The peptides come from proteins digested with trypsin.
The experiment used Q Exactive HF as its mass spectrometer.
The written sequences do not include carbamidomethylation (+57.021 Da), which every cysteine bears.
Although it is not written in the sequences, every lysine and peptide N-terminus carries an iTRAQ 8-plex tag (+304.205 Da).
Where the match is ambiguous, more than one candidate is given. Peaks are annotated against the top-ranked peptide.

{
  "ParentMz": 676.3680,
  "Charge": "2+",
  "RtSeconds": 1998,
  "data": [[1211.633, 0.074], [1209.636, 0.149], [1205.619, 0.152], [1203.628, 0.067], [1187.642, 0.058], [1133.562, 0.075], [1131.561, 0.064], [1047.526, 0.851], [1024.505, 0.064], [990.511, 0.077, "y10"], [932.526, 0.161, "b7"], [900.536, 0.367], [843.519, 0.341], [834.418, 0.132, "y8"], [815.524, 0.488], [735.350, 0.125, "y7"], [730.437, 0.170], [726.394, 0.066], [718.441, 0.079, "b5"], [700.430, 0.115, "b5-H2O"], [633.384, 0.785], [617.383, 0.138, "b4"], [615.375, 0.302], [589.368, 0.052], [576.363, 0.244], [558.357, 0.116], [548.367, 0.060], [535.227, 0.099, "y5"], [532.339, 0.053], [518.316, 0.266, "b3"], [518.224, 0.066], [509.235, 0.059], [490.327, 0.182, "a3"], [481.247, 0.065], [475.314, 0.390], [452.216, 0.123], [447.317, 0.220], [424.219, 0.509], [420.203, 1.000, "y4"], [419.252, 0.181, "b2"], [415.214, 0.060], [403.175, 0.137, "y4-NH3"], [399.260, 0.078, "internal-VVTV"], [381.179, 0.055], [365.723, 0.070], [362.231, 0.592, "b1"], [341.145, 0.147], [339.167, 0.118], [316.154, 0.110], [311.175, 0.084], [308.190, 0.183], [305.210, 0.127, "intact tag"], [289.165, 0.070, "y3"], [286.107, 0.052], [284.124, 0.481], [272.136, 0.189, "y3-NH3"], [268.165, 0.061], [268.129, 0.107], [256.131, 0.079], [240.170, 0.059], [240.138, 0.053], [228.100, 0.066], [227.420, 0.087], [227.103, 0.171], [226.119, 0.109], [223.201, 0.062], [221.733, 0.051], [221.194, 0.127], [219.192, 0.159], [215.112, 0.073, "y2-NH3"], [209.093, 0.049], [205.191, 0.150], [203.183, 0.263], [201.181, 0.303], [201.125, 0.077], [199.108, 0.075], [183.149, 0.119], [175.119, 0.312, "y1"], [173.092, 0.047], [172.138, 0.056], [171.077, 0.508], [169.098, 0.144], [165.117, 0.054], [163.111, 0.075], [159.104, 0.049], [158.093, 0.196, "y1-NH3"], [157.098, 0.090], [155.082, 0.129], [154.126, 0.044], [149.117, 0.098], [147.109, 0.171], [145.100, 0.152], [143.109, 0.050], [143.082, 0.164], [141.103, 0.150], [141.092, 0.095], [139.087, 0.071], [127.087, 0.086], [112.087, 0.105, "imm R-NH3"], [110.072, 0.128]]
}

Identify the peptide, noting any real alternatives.
- GGVVTVDMGGR | secure, 99%

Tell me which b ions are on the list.
b1, b2, b3, b4, b5 and b7.

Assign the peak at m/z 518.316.
The identity of the m/z 518.316 peak is b3: the first 3 residues (GGV), charge 1+.

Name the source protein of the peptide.
von Willebrand factor A domain-containing protein 8 (VWA8, A0A452ENH6), residues 1495 to 1505 (shared; other genes: 5).